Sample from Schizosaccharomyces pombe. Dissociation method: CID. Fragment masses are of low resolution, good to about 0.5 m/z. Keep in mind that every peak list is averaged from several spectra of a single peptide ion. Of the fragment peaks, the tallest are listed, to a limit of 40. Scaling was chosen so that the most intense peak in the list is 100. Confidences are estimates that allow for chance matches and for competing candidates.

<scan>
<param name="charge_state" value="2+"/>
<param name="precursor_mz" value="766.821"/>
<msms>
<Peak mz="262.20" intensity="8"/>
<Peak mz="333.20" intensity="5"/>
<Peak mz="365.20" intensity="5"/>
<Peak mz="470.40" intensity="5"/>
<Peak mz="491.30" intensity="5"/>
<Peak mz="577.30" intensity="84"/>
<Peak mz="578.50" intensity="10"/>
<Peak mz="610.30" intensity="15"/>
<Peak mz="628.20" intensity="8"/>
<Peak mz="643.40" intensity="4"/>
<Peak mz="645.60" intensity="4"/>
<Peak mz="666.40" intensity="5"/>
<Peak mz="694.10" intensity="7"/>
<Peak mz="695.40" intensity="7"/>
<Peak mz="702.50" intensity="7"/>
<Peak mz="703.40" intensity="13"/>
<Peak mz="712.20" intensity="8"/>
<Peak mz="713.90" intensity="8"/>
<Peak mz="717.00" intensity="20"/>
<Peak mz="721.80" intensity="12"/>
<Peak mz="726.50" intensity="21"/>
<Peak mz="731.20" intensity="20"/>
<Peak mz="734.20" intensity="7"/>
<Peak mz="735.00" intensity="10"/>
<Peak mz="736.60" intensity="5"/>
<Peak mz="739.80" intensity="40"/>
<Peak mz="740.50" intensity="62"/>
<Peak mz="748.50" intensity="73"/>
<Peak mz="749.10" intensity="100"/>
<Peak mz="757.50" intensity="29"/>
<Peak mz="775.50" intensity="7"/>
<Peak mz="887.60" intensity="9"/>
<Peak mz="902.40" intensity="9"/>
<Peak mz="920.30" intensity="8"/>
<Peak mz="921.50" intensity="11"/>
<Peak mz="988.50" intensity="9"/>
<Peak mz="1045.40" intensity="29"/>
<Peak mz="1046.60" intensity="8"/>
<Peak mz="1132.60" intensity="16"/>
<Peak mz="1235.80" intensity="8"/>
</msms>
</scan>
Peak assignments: 262.20 y2; 333.20 y3; 577.30 y5; 740.50 y6; 887.60 y7; 988.50 y8; 1045.40 y9; 1132.60 y10; 610.30 y11++; 702.50 y13++; 470.40 b5-H2O; 628.20 b7-H2O; 775.50 b8-H2O; 1046.60 y9 isotope
Hits:
* EPSSSGTM(+15.99)YPM(+15.99)ASR | confident
Mods: oxidation on M8 and oxidation on M11 | Elemental formula: C61H97N17O25S2 | Calculated monoisotopic mass: 1531.6283 Da | Share of listed intensity explained: 38% | Bond coverage: 10 of 13 | Protein: Calcium-transporting ATPase 2 (pmc1, Q9HDW7) | Species: Schizosaccharomyces pombe